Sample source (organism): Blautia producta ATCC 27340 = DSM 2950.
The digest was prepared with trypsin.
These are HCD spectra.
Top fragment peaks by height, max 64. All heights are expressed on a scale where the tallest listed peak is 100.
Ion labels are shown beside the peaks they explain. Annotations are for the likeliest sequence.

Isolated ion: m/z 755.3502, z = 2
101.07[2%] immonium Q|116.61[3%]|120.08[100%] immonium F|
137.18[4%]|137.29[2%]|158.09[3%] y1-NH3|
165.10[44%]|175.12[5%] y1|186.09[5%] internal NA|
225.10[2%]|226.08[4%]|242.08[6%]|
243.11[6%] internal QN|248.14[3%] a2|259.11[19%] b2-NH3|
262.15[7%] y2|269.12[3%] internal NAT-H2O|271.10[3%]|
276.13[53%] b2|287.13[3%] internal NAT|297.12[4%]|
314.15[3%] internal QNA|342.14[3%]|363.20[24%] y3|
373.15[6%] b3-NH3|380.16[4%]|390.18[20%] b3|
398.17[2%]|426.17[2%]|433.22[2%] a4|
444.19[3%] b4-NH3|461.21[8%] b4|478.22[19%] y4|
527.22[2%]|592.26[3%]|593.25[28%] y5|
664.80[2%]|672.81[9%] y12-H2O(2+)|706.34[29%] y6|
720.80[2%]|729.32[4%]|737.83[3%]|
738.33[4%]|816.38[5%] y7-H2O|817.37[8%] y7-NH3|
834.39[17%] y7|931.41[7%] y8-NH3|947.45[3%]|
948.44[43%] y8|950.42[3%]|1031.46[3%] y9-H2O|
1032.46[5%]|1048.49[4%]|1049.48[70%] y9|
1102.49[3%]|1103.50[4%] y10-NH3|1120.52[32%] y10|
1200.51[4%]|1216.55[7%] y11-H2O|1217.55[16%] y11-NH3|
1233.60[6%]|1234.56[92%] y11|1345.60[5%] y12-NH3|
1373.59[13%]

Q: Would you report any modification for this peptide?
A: Yes, it is modified: deamidation on N10.

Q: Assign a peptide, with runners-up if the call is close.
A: FQNATNQLDN(+0.98)TSR
Confidence in the match: 99%

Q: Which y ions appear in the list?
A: y1, y2, y3, y4, y5, y6, y7, y8, y9, y10 and y11.

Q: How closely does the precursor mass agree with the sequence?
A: The error is +0.2 ppm, given a calculated m/z of 755.3501.

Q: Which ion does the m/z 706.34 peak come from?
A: That's y6 at m/z 706.34, in other words the last 6 residues (LDNTSR), charge 1+.